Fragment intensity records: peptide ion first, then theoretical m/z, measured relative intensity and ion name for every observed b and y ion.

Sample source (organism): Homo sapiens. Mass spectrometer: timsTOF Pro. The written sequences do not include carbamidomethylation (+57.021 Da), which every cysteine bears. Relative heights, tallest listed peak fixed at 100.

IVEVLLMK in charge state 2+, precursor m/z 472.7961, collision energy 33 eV
1. 342.202: 100 b3
2. 278.153: 59 y2
3. 441.271: 54 b4
4. 391.237: 52 y3
5. 603.390: 48 y5
6. 831.501: 45 y7
7. 732.432: 34 y6
8. 504.321: 19 y4
9. 554.355: 7 b5

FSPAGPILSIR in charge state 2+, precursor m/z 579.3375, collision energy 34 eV
1. 826.515: 100 y8
2. 755.477: 84 y7
3. 923.567: 55 y9
4. 488.319: 41 y4
5. 332.160: 34 b3
6. 698.456: 33 y6
7. 601.403: 29 y5
8. 375.235: 28 y3
9. 670.356: 13 b7
10. 1010.599: 9 y10

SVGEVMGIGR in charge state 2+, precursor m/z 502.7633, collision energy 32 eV
1. 402.246: 100 y4
2. 632.355: 90 y6
3. 818.419: 85 y8
4. 761.397: 81 y7
5. 345.224: 78 y3
6. 533.286: 77 y5
7. 244.129: 51 b3
8. 830.408: 36 b9

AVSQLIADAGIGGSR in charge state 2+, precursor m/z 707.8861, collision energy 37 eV
1. 732.363: 100 y8
2. 1157.627: 84 y12
3. 803.401: 70 y9
4. 376.194: 60 y4
5. 798.436: 58 b8
6. 926.494: 48 b10
7. 386.203: 48 b4
8. 499.287: 47 b5
9. 1029.569: 47 y11
10. 612.372: 43 b6
11. 617.337: 43 y7
12. 916.485: 42 y10

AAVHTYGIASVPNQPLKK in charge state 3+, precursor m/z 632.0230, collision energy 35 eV
1. 407.216: 100 b8++
2. 824.499: 65 y7
3. 541.322: 54 y10++
4. 379.209: 44 b4
5. 613.403: 42 y5
6. 884.462: 36 b9
7. 1010.599: 36 y9
8. 971.495: 35 b10
9. 412.753: 33 y7++
10. 813.425: 32 b8
11. 700.341: 30 b7
12. 485.345: 24 y4
13. 1070.563: 18 b11
14. 535.785: 17 b11++
15. 480.257: 12 b5
16. 643.320: 11 b6